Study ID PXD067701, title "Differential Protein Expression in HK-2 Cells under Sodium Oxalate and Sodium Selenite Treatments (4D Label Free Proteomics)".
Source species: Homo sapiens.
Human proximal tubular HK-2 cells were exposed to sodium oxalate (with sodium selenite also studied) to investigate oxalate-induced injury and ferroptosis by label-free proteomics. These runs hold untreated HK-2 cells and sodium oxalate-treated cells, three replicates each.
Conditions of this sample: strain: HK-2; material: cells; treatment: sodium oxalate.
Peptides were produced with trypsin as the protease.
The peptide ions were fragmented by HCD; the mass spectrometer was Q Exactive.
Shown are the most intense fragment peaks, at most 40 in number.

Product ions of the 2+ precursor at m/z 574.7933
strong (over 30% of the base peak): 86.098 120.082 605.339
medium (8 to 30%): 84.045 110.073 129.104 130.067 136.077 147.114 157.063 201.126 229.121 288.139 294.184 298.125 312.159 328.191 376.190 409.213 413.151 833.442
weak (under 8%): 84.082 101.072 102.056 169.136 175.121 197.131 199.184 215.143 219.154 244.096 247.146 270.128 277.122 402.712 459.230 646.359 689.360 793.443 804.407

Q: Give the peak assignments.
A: 84.045 (immonium E-H2O), 84.082 (immonium K-NH3), 86.098 (immonium L/I), 102.056 (a1), 120.082 (immonium F), 129.104 (y1-H2O), 147.114 (y1), 169.136 (internal PV-CO), 197.131 (internal PV), 201.126 (internal DI-CO), 229.121 (internal DI), 288.139 (a2), 294.184 (y2), 298.125 (b2-H2O), 312.159 (internal PVD), 409.213 (y3), 413.151 (b3-H2O), 459.230 (internal PVDF), 605.339 (y5), 833.442 (y7)

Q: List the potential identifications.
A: EWDIPVDFK
Match probability: 0.99

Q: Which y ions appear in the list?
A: y1, y2, y3, y5 and y7.

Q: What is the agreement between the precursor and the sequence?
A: The deviation from the calculated m/z of 574.7848 is +14.9 ppm.